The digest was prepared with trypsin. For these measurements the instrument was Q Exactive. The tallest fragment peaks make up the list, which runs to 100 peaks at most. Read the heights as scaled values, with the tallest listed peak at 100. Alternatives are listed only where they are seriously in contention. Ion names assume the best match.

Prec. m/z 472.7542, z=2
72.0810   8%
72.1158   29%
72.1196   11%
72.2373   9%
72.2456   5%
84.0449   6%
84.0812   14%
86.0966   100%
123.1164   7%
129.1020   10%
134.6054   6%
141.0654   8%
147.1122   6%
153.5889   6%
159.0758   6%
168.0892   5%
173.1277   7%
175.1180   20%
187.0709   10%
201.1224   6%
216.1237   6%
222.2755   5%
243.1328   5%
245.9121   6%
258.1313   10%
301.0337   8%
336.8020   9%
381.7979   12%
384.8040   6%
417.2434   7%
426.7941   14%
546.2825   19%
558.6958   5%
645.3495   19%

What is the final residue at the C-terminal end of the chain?
Arginine (R)

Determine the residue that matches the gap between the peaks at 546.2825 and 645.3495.
Spacing 99.0670 -> valine (V), residue mass 99.0684.

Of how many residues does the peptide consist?
Number of residues: 8.

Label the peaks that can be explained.
175.1180  y1 +R
417.2434  y3 +LE
546.2825  y4 +E
645.3495  y5 +V
187.0709  b2 +AD
159.0758  a2
243.1328  EL internal
72.0810  V immonium
84.0449  E-H2O immonium
86.0966  L/I immonium

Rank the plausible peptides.
ADIVELER
Assignment confidence: 98%
Other contenders: none close

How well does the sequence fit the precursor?
m/z calculated: 472.7560. Resulting error: -3.8 ppm.

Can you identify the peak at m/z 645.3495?
The ion y5 gives the peak at m/z 645.3495; it corresponds to the last 5 residues (VELER), charge 1+.

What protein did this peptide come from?
histidine kinase (NITMOv2_4540, A0A0K2GJ87), residues 89 to 96.

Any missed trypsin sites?
No.